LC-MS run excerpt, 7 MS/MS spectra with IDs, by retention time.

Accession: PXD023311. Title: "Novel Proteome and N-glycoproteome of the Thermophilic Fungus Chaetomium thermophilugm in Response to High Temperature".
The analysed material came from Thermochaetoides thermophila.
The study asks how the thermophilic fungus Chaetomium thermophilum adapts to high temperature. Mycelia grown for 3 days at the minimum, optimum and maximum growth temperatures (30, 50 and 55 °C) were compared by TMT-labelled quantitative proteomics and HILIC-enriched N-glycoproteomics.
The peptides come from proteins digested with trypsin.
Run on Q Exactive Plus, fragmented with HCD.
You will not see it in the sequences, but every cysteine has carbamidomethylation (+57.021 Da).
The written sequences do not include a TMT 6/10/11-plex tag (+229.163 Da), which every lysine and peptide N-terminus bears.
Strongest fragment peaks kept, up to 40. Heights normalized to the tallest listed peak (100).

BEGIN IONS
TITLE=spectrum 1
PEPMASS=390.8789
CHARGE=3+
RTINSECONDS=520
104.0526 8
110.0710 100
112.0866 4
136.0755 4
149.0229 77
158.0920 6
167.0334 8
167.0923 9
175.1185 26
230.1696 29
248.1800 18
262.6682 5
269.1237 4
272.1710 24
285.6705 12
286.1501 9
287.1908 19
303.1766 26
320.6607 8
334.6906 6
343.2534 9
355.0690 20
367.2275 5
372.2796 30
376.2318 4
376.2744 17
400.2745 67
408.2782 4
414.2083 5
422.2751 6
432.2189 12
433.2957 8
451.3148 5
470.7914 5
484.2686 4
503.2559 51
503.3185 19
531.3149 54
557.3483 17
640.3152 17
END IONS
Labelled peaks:
175.1185 → y1
303.1766 → y2
432.2189 → y3
503.2559 → y4
640.3152 → y5
320.6607 → y5^2
287.1908 → b1
400.2745 → b2
531.3149 → b3
334.6906 → b4^2
158.0920 → y1-NH3
286.1501 → y2-NH3
414.2083 → y3-H2O
372.2796 → a2
503.3185 → a3
104.0526 → imm(M)
110.0710 → imm(H)
112.0866 → imm(R-NH3)
230.1696 → cleaved tag
What it could be:
* GLMHAEQR | 0.99
Elemental formula: C46[13C]4H84N15[15N]O14S; Calculated monoisotopic mass: 1169.6178 Da; Source protein: DUF803 domain membrane protein (CTHT_0026350, G0S6I6); Protein's organism: Chaetomium thermophilum

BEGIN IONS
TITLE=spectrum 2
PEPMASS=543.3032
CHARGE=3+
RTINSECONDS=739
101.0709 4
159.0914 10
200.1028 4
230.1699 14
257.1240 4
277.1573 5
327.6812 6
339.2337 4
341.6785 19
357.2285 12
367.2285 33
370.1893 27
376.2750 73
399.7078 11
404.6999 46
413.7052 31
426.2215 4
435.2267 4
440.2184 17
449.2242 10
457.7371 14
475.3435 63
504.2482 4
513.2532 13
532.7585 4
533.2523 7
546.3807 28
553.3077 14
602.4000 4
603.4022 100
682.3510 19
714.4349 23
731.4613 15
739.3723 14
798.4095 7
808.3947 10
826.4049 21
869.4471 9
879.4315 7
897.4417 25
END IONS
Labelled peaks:
376.2750 → y1
475.3435 → y2
546.3807 → y3
603.4022 → y4
731.4613 → y5
367.2285 → b1
553.3077 → b2
277.1573 → b2^2
682.3510 → b3
341.6785 → b3^2
739.3723 → b4
370.1893 → b4^2
826.4049 → b5
413.7052 → b5^2
897.4417 → b6
449.2242 → b6^2
513.2532 → b7^2
714.4349 → y5-NH3
808.3947 → b5-H2O
404.6999 → b5-H2O^2
879.4315 → b6-H2O
440.2184 → b6-H2O^2
504.2482 → b7-H2O^2
532.7585 → b8-H2O^2
533.2523 → b8-NH3^2
339.2337 → a1
798.4095 → a5
869.4471 → a6
200.1028 → internal-AQ
257.1240 → internal-AQG
101.0709 → imm(Q)
159.0914 → imm(W)
230.1699 → cleaved tag
What it could be:
* HWEGSAQGAVK | 0.99
Elemental formula: C67[13C]8H116N18[15N]2O20; Calculated monoisotopic mass: 1626.8884 Da; Source protein: S-methyl-5'-thioadenosine phosphorylase (CTHT_0044080, G0S904); Protein's organism: Chaetomium thermophilum

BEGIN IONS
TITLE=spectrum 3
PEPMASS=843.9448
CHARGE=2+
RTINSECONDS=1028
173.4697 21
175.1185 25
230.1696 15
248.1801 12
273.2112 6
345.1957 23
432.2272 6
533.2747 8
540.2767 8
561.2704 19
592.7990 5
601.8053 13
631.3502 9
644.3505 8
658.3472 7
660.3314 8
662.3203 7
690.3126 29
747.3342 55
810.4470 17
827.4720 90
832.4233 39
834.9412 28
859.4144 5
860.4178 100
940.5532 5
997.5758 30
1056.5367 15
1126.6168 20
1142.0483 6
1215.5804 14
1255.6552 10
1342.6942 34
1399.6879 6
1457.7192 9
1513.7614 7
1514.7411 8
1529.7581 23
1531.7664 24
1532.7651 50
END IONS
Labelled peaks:
175.1185 → y1
631.3502 → y6
827.4720 → y8
940.5532 → y9
997.5758 → y10
1126.6168 → y11
1255.6552 → y12
1342.6942 → y13
345.1957 → b1
432.2272 → b2
561.2704 → b3
690.3126 → b4
747.3342 → b5
860.4178 → b6
1056.5367 → b8
1399.6879 → b12
810.4470 → y8-NH3
533.2747 → a3
662.3203 → a4
832.4233 → a6
834.9412 → prec-H2O^2
540.2767 → internal-PVGSQA
230.1696 → cleaved tag
What it could be:
* DSEEGIPVGSQALR | 0.99
Elemental formula: C68[13C]4H120N19[15N]O26; Calculated monoisotopic mass: 1685.8787 Da; Source protein: Peptide hydrolase (CTHT_0037000, G0S7N9); Protein's organism: Chaetomium thermophilum

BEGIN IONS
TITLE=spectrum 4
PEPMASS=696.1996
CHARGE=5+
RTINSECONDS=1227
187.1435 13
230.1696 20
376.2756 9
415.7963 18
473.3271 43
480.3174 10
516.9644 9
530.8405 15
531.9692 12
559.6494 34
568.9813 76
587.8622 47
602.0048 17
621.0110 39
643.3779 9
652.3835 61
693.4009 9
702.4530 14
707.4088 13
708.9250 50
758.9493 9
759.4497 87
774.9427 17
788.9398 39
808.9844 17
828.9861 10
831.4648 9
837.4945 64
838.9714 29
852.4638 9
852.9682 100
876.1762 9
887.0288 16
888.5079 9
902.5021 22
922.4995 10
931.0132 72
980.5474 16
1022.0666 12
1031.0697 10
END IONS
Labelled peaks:
376.2756 → y1
473.3271 → y2
415.7963 → y3^2
480.3174 → y4^2
530.8405 → y5^2
587.8622 → y6^2
652.3835 → y7^2
708.9250 → y8^2
759.4497 → y9^2
808.9844 → y10^2
837.4945 → y11^2
887.0288 → y12^2
702.4530 → b2
707.4088 → b8^2
788.9398 → b9^2
852.9682 → b10^2
568.9813 → b10^3
902.5021 → b11^2
602.0048 → b11^3
931.0132 → b12^2
621.0110 → b12^3
980.5474 → b13^2
1031.0697 → b14^2
643.3779 → y7-H2O^2
828.9861 → y11-NH3^2
922.4995 → b12-NH3^2
1022.0666 → b14-H2O^2
230.1696 → cleaved tag
What it could be:
* KDERPELSYQVGVTLENTEKPK | 0.98
Elemental formula: C143[13C]16H262N34[15N]4O47; Calculated monoisotopic mass: 3475.9698 Da; Source protein: Isopenicillin N synthase-like Fe(2+) 2OG dioxygenase domain-containing protein (CTHT_0021570, G0S3K4); Protein's organism: Chaetomium thermophilum

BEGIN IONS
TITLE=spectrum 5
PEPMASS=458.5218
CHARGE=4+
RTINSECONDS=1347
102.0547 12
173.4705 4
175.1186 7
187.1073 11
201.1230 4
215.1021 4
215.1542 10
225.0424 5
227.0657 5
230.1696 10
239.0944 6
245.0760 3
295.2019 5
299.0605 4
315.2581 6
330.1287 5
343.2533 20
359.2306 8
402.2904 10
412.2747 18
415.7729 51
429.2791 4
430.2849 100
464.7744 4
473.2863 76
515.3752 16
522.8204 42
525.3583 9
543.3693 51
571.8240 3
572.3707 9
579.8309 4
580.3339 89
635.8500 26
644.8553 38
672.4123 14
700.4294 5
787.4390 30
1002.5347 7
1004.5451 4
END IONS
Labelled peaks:
175.1186 → y1
295.2019 → y3^2
359.2306 → y4^2
415.7729 → y5^2
473.2863 → y6^2
522.8204 → y7^2
580.3339 → y8^2
644.8553 → y9^2
343.2533 → b1
430.2849 → b2
543.3693 → b3
672.4123 → b4
787.4390 → b5
572.3707 → y3-NH3
700.4294 → y4-NH3
464.7744 → y6-NH3^2
571.8240 → y8-NH3^2
635.8500 → y9-H2O^2
412.2747 → b2-H2O
525.3583 → b3-H2O
315.2581 → a1
402.2904 → a2
515.3752 → a3
187.1073 → internal-DV-CO
201.1230 → internal-SI
215.1021 → internal-DV
227.0657 → internal-ED-H2O
245.0760 → internal-ED
330.1287 → internal-DVD
102.0547 → imm(E)
230.1696 → cleaved tag
What it could be:
* LSIEDVDLQGKR | 0.99
Elemental formula: C74[13C]8H141N19[15N]2O25; Calculated monoisotopic mass: 1830.0617 Da; Source protein: Phosphoglycerate kinase (CTHT_0037370, G0S7X8); Protein's organism: Chaetomium thermophilum

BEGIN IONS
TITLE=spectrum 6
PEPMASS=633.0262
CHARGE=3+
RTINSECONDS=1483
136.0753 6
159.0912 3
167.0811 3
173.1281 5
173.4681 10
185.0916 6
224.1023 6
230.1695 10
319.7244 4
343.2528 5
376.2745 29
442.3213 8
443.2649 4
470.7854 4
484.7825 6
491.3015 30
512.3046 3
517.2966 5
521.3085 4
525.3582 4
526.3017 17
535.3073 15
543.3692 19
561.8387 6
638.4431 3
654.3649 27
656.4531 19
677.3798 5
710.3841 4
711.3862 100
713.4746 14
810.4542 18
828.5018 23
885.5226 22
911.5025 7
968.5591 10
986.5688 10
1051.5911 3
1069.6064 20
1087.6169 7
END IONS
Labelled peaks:
376.2745 → y1
491.3015 → y2
654.3649 → y3
711.3862 → y4
810.4542 → y5
911.5025 → y6
343.2528 → b1
442.3213 → b2
543.3692 → b3
656.4531 → b4
713.4746 → b5
828.5018 → b6
885.5226 → b7
986.5688 → b8
1087.6169 → b9
525.3582 → b3-H2O
638.4431 → b4-H2O
968.5591 → b8-H2O
1069.6064 → b9-H2O
136.0753 → imm(Y)
230.1695 → cleaved tag
What it could be:
* IVTLGDGTTVGYDK | 0.99
Elemental formula: C79[13C]8H143N17[15N]2O27; Calculated monoisotopic mass: 1896.0610 Da; Source protein: UDP-galactopyranose mutase-like protein (CTHT_0002740, G0RZF1); Protein's organism: Chaetomium thermophilum

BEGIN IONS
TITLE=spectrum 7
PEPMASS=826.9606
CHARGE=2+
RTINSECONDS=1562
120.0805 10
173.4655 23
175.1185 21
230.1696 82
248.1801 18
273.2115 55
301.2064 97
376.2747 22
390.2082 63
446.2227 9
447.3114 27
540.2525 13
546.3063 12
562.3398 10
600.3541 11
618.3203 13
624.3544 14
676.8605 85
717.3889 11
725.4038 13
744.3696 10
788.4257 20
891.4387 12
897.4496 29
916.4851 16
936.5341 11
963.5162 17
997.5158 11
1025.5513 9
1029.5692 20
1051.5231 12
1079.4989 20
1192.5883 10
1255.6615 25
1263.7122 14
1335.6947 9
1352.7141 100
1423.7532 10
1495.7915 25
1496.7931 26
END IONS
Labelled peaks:
175.1185 → y1
390.2082 → y3
618.3203 → y5
717.3889 → y6
788.4257 → y7
916.4851 → y8
1029.5692 → y9
1255.6615 → y11
1352.7141 → y12
676.8605 → y12^2
301.2064 → b1
624.3544 → b4
936.5341 → b7
1263.7122 → b10
1335.6947 → y12-NH3
273.2115 → a1
230.1696 → cleaved tag
What it could be:
* APPELQAVIDSQR | 0.99
Elemental formula: C69[13C]4H122N19[15N]O23; Calculated monoisotopic mass: 1651.9096 Da; Source protein: Putative translation initiation factor (CTHT_0066060, G0SGE7); Protein's organism: Chaetomium thermophilum